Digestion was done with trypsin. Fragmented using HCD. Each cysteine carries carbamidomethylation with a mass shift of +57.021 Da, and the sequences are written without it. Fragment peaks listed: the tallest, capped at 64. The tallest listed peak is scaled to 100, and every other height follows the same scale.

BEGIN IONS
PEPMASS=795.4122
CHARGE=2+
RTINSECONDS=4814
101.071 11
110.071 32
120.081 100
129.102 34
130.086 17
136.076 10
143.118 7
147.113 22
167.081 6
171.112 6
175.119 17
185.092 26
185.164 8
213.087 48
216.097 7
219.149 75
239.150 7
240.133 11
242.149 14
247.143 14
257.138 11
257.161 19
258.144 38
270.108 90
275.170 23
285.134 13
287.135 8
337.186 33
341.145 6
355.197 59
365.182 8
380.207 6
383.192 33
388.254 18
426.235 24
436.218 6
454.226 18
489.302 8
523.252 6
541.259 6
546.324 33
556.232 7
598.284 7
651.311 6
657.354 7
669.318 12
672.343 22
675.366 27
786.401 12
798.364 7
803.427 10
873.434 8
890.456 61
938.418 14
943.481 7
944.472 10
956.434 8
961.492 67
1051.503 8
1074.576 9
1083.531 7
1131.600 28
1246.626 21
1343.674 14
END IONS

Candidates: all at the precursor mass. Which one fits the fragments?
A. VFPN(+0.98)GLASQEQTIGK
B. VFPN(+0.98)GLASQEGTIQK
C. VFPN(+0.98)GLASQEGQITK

Candidate B: VFPN(+0.98)GLASQEGTIQK. b and y ions that find a matching peak: 12 for A, 15 for B and 13 for C.

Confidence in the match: 99%
Fragment annotation:
147.113 → y1 +K
275.170 → y2 +Q
388.254 → y3 +I
489.302 → y4 +T
546.324 → y5 +G
675.366 → y6 +E
803.427 → y7 +Q
890.456 → y8 +S
961.492 → y9 +A
1074.576 → y10 +L
1131.600 → y11 +G
1246.626 → y12 +N(+0.98)
1343.674 → y13 +P
672.343 → y13²⁺
247.143 → b2 +VF
129.102 → y1-H2O
130.086 → y1-NH3
257.161 → y2-H2O
258.144 → y2-NH3
657.354 → y6-H2O
873.434 → y8-NH3
943.481 → y9-H2O
944.472 → y9-NH3
219.149 → a2
786.401 → precursor-H2O²⁺
143.118 → internal GL-CO
171.112 → internal GL
185.092 → internal PN(+0.98)-CO
213.087 → internal PN(+0.98)
216.097 → internal SQ
242.149 → internal IQ
270.108 → internal PN(+0.98)G
287.135 → internal ASQ
383.192 → internal PN(+0.98)GL
454.226 → internal PN(+0.98)GLA
541.259 → internal PN(+0.98)GLAS
101.071 → immonium Q
120.081 → immonium F